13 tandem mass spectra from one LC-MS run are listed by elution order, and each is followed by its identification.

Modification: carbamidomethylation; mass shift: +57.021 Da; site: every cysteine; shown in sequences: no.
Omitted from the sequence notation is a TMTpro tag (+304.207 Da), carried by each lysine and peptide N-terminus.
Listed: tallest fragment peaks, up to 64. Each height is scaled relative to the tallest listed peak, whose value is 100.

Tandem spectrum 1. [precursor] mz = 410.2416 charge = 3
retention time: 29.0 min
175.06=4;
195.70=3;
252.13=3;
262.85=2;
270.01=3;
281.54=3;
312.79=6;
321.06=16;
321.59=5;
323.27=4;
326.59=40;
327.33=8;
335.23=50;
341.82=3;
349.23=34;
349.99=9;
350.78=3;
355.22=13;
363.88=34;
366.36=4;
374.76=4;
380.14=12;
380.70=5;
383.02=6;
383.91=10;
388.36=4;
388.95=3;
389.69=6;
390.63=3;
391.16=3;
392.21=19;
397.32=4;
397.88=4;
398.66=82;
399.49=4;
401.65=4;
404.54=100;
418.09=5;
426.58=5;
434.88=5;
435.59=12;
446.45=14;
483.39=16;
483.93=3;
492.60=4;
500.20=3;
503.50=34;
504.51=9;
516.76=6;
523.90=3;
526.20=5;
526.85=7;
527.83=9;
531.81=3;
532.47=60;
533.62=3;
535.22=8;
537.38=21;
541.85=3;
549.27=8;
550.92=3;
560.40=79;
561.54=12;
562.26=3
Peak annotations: 446.45 [y4] | 503.50 [y5 +G] | 560.40 [y6 +G] | 349.23 [y7^2 +H] | 532.47 [b2 +IN] | 335.23 [b3^2 +H] | 363.88 [b4^2 +G] | 392.21 [b5^2 +G] | 527.83 [b8^2 +SLA] | 483.39 [b7-H2O^2] | 404.54 [p-H2O^3] | 533.62 [b2 M+1] | 561.54 [y6 M+1]
Matches: {"INHGGSLAR": 0.99}
Mass error: +1.7 ppm
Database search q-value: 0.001

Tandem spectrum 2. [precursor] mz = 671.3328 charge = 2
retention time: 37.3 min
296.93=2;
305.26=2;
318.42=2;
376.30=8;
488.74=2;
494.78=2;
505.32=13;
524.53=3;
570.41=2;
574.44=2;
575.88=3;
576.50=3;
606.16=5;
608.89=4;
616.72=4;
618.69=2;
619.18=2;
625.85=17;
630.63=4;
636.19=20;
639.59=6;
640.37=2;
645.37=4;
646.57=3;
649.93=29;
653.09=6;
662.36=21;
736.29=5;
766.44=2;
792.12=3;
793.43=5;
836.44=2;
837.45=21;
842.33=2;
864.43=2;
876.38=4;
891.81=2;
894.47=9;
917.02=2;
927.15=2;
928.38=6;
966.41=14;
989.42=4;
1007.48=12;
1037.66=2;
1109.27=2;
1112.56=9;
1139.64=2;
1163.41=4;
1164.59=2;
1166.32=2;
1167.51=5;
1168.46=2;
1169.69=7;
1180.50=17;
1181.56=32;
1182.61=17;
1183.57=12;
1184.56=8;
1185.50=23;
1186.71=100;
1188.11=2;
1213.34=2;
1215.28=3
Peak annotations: 766.44 [y6] | 837.45 [y7 +A] | 966.41 [y8 +E] | 376.30 [b1 +A] | 505.32 [b2 +E] | 736.29 [b4 +AC] | 793.43 [b5 +G] | 894.47 [b6 +T] | 1007.48 [b7 +L] | 1167.51 [b8 +C] | 876.38 [b6-H2O] | 1139.64 [a8] | 662.36 [p-H2O^2] | 1168.46 [b8 M+1]
Matches: {"AEACGTLCR": 0.99}
Mass error: +0.7 ppm
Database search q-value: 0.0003

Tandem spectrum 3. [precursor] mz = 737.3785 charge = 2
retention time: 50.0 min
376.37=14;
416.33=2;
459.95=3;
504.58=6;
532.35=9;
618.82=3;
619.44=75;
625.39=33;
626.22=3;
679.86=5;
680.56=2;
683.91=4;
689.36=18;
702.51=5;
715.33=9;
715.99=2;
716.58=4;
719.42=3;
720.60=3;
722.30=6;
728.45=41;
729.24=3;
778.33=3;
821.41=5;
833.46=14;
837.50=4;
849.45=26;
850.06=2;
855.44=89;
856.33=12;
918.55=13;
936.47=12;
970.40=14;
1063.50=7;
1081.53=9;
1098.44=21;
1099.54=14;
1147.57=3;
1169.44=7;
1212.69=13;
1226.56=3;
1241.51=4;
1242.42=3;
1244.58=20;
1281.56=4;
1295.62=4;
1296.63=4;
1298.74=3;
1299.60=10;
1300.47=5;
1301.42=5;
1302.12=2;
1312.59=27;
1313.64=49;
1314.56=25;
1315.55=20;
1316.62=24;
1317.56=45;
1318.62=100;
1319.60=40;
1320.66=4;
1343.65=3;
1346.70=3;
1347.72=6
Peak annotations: 625.39 [y5] | 855.44 [y7 +TE] | 970.40 [y8 +D] | 1098.44 [y9 +Q] | 376.37 [b1 +A] | 619.44 [b3 +QD] | 849.45 [b5 +TE] | 936.47 [b6 +S] | 1212.69 [b8 +YL] | 1299.60 [b9 +S] | 837.50 [y7-H2O] | 702.51 [b4-H2O] | 918.55 [b6-H2O] | 1281.56 [b9-H2O] | 821.41 [a5] | 1081.53 [b7-H2O or y9-NH3] | 728.45 [p-H2O^2] | 626.22 [y5 M+1] | 856.33 [y7 M+1] | 1300.47 [b9 M+1]
Matches: {"AQDTESYLSR": 0.99}
Mass error: -0.5 ppm
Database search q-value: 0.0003

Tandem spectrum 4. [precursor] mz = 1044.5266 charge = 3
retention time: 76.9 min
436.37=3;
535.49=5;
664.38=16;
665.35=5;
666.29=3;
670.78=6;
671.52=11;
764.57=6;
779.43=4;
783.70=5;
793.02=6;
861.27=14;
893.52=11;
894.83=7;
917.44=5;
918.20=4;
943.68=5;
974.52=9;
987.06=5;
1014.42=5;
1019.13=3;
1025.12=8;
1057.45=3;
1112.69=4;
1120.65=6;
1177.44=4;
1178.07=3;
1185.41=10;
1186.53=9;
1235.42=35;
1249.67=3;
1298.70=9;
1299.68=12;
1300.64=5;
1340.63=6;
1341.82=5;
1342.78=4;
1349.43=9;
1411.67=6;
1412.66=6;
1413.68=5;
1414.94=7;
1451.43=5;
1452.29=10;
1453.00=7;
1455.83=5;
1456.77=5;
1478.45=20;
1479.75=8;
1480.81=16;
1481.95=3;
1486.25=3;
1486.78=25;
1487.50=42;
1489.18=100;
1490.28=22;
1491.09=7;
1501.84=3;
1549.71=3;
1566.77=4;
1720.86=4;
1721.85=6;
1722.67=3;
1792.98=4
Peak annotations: 535.49 [y4] | 664.38 [y5 +E] | 779.43 [y6 +D] | 1340.63 [y8 +KE] | 1455.83 [y9 +D] | 1720.86 [y11 +HQ] | 861.27 [y11^2] | 917.44 [y12^2 +I] | 436.37 [b1 +M] | 764.57 [b4 +SIQ] | 893.52 [b5 +E] | 1185.41 [b7 +YE] | 1298.70 [b8 +L] | 1411.67 [b9 +I] | 1112.69 [b13^2] | 1177.44 [b14^2 +E] | 1566.77 [y10-NH3] | 665.35 [y5 M+1] | 1341.82 [y8 M+1] | 1412.66 [b9 M+1] | 1456.77 [y9 M+1]
Matches: {"MSIQEYELIHQDKEDESCLR": 0.99}
Mass error: +0.6 ppm
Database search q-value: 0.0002

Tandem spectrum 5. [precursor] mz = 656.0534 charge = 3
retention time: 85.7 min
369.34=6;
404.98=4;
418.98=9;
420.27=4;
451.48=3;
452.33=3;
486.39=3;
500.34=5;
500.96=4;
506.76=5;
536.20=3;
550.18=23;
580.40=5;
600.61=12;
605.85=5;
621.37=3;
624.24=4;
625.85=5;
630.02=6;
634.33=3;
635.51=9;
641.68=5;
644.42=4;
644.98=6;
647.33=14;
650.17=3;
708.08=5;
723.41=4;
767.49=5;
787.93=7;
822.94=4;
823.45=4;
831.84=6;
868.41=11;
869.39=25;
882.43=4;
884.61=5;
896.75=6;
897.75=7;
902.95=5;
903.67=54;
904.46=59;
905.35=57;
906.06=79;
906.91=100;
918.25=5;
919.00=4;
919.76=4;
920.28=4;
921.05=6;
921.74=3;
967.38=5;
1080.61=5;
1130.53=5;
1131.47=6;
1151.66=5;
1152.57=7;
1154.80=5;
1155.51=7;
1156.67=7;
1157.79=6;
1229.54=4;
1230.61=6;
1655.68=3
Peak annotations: 767.49 [y6] | 868.41 [y7 +T] | 967.38 [y8 +V] | 1130.53 [y9 +Y] | 1229.54 [y10 +V] | 369.34 [b1^2 +K] | 418.98 [b2^2 +V] | 500.34 [b3^2 +Y] | 550.18 [b4^2 +V] | 600.61 [b5^2 +T] | 822.94 [b9^2] | 896.75 [b10^2 +F] | 536.20 [y4-NH3] | 1080.61 [b4-H2O]
Matches: {"KVYVTLTCAFR": 0.90}
Mass error: +0.9 ppm
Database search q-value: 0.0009

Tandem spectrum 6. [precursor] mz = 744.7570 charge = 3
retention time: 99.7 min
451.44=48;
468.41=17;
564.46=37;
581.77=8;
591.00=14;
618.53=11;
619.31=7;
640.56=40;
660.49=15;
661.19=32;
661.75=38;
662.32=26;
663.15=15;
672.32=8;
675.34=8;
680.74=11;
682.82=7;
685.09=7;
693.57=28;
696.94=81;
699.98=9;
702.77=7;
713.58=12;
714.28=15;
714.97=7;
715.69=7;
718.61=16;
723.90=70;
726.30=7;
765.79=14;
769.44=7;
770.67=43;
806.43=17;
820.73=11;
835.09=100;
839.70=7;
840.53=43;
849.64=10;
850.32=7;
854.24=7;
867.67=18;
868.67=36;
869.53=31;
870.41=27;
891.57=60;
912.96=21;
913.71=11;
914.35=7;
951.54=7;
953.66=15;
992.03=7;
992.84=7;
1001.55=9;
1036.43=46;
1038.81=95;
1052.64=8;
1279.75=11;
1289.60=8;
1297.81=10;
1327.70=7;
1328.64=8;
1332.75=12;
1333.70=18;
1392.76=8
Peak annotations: 451.44 [y1 +K] | 564.46 [y2 +I] | 693.57 [y3 +E] | 840.53 [y4 +F] | 953.66 [y5 +L] | 1052.64 [y6 +V] | 1297.81 [y9 +SGT] | 820.73 [b4] | 468.41 [b5^2 +D] | 591.00 [b8^2 +SGT] | 1279.75 [b9 +V] | 640.56 [b9^2] | 1392.76 [b10 +L] | 696.94 [b10^2] | 770.67 [b11^2 +F] | 835.09 [b12^2 +E] | 891.57 [b13^2 +I] | 581.77 [b8-H2O^2]
Matches: {"IRDMDSGTVLFEIK": 0.99}
Mass error: +0.5 ppm
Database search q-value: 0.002

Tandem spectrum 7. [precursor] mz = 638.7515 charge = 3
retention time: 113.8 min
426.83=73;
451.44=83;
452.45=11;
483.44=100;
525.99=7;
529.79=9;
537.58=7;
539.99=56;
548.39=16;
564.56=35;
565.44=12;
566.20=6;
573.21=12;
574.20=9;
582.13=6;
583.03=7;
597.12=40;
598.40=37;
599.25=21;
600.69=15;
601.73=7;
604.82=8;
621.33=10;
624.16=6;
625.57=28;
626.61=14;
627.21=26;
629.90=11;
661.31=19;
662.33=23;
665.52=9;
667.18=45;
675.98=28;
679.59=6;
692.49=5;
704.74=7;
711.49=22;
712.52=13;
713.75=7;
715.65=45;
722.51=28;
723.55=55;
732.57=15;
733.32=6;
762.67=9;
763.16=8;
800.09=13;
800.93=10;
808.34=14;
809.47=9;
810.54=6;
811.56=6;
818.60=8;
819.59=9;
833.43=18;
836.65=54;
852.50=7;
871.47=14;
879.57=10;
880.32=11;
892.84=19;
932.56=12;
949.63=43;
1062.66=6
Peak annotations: 451.44 [y1 +K] | 564.56 [y2 +I] | 665.52 [y3 +T] | 722.51 [y4 +G] | 836.65 [y5 +N] | 949.63 [y6 +I] | 1062.66 [y7 +L] | 600.69 [y8^2 +H] | 715.65 [b4] | 426.83 [b5^2 +H] | 483.44 [b6^2 +L] | 539.99 [b7^2 +I] | 597.12 [b8^2 +N] | 625.57 [b9^2 +G] | 675.98 [b10^2 +T] | 732.57 [b11^2 +I] | 818.60 [y5-H2O] | 819.59 [y5-NH3] | 667.18 [b10-H2O^2] | 723.55 [b11-H2O^2] | 452.45 [y1 M+1] | 565.44 [y2 M+1]
Matches: {"LAILHLINGTIK": 0.99}
Mass error: +0.2 ppm
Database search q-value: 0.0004

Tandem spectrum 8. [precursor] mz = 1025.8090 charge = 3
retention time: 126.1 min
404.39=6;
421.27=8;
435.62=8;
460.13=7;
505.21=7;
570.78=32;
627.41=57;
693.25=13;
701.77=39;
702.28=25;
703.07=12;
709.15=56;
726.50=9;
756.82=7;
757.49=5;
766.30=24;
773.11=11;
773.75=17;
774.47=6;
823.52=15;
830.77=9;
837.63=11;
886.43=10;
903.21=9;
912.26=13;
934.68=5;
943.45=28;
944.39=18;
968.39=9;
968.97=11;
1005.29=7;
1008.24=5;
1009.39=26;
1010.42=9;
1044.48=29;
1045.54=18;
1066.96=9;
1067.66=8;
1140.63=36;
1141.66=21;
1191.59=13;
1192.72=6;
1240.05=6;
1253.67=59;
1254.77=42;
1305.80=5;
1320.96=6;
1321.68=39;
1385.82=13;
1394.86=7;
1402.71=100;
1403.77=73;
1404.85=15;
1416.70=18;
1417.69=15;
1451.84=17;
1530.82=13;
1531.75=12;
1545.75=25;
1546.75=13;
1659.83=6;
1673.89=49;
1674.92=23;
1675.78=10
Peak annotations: 726.50 [y5] | 886.43 [y6 +C] | 943.45 [y7 +G] | 1044.48 [y8 +T] | 1191.59 [y9 +F] | 1305.80 [y10 +N] | 1402.71 [y11 +P] | 701.77 [y11^2] | 1530.82 [y12 +Q] | 766.30 [y12^2] | 1659.83 [y13 +E] | 830.77 [y13^2] | 912.26 [y14^2 +Y] | 968.39 [y15^2 +L] | 404.39 [b1 +V] | 823.52 [b5] | 1009.39 [b6 +W] | 1140.63 [b7 +M] | 570.78 [b7^2] | 1253.67 [b8 +L] | 627.41 [b8^2] | 1416.70 [b9 +Y] | 709.15 [b9^2] | 1545.75 [b10 +E] | 1673.89 [b11 +Q] | 837.63 [b11^2] | 1066.96 [b15^2] | 1394.86 [b20^2] | 756.82 [y12-H2O^2] | 1385.82 [b20-H2O^2] | 944.39 [y7 M+1] | 1010.42 [b6 M+1] | 1045.54 [y8 M+1] | 1141.66 [b7 M+1] | 1192.72 [y9 M+1] | 1254.77 [b8 M+1] | 1403.77 [y11 M+1] | 1417.69 [b9 M+1] | 1531.75 [y12 M+1] | 1546.75 [b10 M+1] | 1674.92 [b11 M+1]
Matches: {"VDSGCWMLYEQPNFTGCQYFLR": 0.99}
Mass error: +0.1 ppm
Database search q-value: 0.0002

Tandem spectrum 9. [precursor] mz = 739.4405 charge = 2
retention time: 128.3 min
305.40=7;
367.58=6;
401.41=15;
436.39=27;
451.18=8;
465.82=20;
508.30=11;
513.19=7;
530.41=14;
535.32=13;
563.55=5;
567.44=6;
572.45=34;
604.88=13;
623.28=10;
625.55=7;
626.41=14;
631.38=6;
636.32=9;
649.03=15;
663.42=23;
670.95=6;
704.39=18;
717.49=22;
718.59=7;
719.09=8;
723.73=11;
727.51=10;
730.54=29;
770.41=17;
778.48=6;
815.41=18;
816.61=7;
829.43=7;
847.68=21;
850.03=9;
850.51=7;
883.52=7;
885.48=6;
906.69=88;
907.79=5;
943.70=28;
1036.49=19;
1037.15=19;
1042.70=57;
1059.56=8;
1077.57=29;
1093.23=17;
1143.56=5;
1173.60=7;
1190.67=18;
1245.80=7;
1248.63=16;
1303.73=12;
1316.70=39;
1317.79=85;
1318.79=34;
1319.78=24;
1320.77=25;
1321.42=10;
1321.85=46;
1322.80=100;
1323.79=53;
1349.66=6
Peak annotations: 401.41 [y3 +LLR] | 530.41 [y4 +E] | 631.38 [y5 +T] | 815.41 [y7 +AL] | 943.70 [y8 +Q] | 1042.70 [y9 +V] | 436.39 [b1 +M] | 535.32 [b2 +V] | 663.42 [b3 +Q] | 847.68 [b5 +AL] | 1077.57 [b7 +TE] | 1190.67 [b8 +L] | 1303.73 [b9 +L] | 727.51 [y6-NH3] | 717.49 [b4-NH3] | 829.43 [b5-H2O] | 1059.56 [b7-H2O] | 1173.60 [b8-NH3] | 730.54 [p-H2O^2] | 718.59 [b4-NH3 M+1]
Matches: {"MVQALTELLR": 0.99}
Mass error: +0.4 ppm
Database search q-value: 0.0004

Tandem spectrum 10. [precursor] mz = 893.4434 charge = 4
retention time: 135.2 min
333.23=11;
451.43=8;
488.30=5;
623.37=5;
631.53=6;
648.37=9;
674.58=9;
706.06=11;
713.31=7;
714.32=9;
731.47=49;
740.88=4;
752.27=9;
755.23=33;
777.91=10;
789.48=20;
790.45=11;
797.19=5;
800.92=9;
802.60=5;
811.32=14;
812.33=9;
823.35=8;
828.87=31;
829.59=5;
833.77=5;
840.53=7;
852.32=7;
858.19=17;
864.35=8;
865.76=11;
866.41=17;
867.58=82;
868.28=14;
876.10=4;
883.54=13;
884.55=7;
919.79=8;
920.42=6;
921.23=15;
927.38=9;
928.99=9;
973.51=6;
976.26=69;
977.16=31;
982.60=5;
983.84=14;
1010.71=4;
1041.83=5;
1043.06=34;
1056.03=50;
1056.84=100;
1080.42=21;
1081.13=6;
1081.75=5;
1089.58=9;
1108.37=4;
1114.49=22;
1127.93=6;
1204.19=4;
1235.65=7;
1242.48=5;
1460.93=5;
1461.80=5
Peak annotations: 333.23 [y3 +TGR] | 674.58 [y6 +DLL] | 789.48 [y7 +D] | 973.51 [y9 +AI] | 1235.65 [y11 +FD] | 1460.93 [y13 +PQ] | 811.32 [y14^2 +C] | 921.23 [y16^2 +GY] | 919.79 [b6] | 800.92 [b12^2] | 866.41 [b13^2 +M] | 976.26 [b15^2 +GY] | 1056.03 [b16^2 +C] | 883.54 [y15-H2O^2] | 790.45 [y7 M+1] | 1461.80 [y13 M+1]
Matches: {"SILTSISDVHQNMGYCPQFDAIDDLLTGR": 0.90}
Mass error: -0.3 ppm
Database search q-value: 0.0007

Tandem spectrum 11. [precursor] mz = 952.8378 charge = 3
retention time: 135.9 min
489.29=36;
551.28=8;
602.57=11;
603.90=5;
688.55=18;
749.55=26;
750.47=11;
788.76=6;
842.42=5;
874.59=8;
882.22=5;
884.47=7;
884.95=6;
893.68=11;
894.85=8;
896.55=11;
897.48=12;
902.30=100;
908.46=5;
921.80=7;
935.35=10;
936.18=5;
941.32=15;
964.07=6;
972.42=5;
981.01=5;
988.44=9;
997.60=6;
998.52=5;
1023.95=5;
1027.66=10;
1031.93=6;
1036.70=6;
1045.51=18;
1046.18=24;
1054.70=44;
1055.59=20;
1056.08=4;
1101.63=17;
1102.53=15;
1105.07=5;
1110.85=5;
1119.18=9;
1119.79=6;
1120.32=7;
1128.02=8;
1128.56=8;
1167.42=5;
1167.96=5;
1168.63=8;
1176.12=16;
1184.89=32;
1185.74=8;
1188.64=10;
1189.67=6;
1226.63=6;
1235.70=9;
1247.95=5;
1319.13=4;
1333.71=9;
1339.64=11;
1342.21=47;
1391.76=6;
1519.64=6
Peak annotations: 489.29 [y4] | 602.57 [y5 +I] | 749.55 [y6 +F] | 896.55 [y7 +F] | 997.60 [y8 +T] | 935.35 [y17^2] | 688.55 [b4] | 874.59 [b5 +W] | 988.44 [b6 +N] | 1101.63 [b7 +L] | 1188.64 [b8 +S] | 788.76 [b12^2] | 902.30 [b14^2 +NL] | 981.01 [b16^2 +GT] | 1128.56 [b18^2 +FF] | 1184.89 [b19^2 +I] | 1036.70 [y9-H2O] | 1045.51 [b17-H2O^2] | 1119.18 [b18-H2O^2] | 1054.70 [y9 or b17^2] | 750.47 [y6 M+1] | 1189.67 [b8 M+1]
Matches: {"INGVWNLSSDQGNLGTFFITNVR": 0.99}
Mass error: +0.9 ppm
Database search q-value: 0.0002

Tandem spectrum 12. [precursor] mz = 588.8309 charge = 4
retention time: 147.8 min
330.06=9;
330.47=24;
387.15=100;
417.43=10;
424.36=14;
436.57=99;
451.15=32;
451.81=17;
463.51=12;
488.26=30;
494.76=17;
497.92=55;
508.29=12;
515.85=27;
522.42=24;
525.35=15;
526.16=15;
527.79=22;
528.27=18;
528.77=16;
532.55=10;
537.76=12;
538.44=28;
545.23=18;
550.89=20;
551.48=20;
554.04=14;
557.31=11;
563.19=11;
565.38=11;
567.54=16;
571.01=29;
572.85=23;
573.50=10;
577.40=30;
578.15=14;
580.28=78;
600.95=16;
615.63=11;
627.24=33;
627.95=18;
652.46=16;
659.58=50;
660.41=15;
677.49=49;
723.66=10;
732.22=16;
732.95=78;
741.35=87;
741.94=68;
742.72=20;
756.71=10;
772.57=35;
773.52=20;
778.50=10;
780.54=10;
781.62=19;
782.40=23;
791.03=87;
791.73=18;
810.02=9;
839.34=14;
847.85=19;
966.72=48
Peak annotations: 573.50 [y4] | 577.40 [y9^2] | 627.24 [y10^2 +V] | 677.49 [y11^2 +T] | 741.35 [y12^2 +Q] | 791.03 [y13^2 +V] | 659.58 [b4] | 772.57 [b5 +L] | 527.79 [y8^2 or y13^3] | 660.41 [b4 M+1] | 773.52 [b5 M+1]
Matches: {"ALVALVQTVVEHTNPWDR": 0.98}
Mass error: +1.0 ppm
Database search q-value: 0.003

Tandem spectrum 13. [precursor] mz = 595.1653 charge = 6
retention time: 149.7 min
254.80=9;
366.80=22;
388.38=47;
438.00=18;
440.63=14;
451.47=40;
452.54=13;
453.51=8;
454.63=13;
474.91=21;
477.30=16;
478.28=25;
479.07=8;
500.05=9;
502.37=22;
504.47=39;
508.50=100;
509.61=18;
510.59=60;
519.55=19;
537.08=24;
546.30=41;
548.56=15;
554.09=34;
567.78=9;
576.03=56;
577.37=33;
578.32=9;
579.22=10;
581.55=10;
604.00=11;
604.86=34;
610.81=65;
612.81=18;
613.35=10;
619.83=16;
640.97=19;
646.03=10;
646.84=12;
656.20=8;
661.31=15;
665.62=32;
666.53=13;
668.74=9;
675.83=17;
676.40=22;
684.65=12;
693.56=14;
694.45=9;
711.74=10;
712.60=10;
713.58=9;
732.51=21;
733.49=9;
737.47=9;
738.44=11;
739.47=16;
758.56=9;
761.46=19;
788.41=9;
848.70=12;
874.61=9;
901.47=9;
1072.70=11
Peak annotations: 451.47 [y1 +K] | 508.50 [y2 +G] | 504.47 [y8^2] | 554.09 [y9^2 +V] | 1072.70 [y18^2] | 546.30 [b2 +LQ] | 661.31 [b3 +D] | 732.51 [b4 +A] | 576.03 [b8^2] | 452.54 [y1 M+1] | 509.61 [y2 M+1] | 733.49 [b4 M+1]
Matches: {"LQDAFSALGQSCLLELPQIAVVGGQSAGK": 0.90}
Mass error: +0.3 ppm
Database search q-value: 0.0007

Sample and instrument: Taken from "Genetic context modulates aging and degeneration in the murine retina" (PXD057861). Derived from Mus musculus. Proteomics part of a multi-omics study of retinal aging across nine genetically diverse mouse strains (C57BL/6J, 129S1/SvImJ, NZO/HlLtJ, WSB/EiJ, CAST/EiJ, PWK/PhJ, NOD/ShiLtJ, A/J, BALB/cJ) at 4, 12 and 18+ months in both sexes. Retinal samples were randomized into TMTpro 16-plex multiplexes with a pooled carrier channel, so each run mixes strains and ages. Conditions of this sample: material: retina; mixed conditions: nine mouse strains at 4, 12 and 18 months, both sexes, plus pooled carrier channel. Proteins were cut into peptides with trypsin. Acquisition: CID on Orbitrap Eclipse. Fragment tolerance: 0.5 m/z.